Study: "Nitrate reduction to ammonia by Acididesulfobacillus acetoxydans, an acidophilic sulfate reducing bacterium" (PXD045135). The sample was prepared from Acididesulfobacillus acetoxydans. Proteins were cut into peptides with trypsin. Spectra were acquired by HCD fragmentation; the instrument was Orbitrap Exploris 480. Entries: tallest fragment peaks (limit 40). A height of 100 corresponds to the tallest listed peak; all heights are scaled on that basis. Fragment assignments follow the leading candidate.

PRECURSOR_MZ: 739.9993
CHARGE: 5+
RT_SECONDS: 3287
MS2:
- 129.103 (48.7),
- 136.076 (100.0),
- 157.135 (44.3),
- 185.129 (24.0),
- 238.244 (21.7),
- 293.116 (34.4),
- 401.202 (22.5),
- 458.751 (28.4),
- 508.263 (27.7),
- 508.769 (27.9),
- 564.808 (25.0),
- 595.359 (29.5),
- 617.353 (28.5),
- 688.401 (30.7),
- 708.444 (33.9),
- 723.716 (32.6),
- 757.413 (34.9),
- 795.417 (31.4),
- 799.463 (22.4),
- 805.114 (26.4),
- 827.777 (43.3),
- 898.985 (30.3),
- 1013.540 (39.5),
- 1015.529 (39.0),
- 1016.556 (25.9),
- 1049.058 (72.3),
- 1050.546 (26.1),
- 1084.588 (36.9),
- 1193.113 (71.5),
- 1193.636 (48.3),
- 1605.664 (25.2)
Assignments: 617.353 -> y6; 688.401 -> y7 +A; 1013.540 -> y18^2+; 1049.058 -> y19^2+ +A; 1084.588 -> y20^2+ +A; 795.417 -> y22^3+ +DT; 1015.529 -> b10; 508.263 -> b10^2+; 564.808 -> b11^2+ +L; 129.103 -> y1-H2O; 401.202 -> int AIDT; 595.359 -> int PGKQIA; 136.076 -> imm(Y); 508.769 -> b10^2+ 13C
Candidate: AGYEPGKQIALAIDTAATELYRDGIYNLAGEGVKK
Estimated confidence: 60%